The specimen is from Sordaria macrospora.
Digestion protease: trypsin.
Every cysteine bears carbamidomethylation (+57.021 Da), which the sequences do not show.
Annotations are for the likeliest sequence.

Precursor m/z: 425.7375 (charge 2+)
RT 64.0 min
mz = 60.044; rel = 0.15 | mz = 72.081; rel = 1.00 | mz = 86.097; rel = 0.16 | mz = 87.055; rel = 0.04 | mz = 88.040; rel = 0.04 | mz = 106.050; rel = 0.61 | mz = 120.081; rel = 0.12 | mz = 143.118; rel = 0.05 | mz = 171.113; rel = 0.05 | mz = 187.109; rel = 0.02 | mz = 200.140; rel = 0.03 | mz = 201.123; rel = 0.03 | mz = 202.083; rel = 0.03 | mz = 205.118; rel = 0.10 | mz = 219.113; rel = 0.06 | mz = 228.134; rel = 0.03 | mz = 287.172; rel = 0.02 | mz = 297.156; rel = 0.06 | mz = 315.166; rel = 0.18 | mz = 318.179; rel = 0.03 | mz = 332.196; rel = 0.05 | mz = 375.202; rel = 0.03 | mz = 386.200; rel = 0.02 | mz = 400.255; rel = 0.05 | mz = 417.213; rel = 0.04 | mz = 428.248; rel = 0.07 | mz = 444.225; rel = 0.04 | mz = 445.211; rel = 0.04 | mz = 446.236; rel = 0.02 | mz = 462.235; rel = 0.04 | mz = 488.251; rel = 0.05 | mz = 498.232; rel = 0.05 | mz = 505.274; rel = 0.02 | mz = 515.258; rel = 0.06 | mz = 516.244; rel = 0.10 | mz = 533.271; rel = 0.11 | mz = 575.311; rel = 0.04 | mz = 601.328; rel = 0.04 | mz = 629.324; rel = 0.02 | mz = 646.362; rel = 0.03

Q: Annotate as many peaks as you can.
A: 106.05 y(1), 205.12 y(2), 201.12 b(2), 315.17 b(3), 428.25 b(4), 575.31 b(5), 646.36 b(6), 88.04 y(1)-H2O, 187.11 y(2)-H2O, 297.16 b(3)-H2O, 629.32 b(6)-NH3, 287.17 a(3), 400.26 a(4), 143.12 internal-AV-CO, 171.11 internal-AV, 200.14 internal-NL-CO, 202.08 internal-SN, 219.11 internal-FA, 228.13 internal-NL, 318.18 internal-FAV, 332.20 internal-LFA, 375.20 internal-NLF, 446.24 internal-NLFA, 462.24 internal-SNLF, 60.04 imm. S, 72.08 imm. V, 86.10 imm. L/I, 87.06 imm. N, 120.08 imm. F

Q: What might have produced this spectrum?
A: {"ISNLFAVS": "confident"}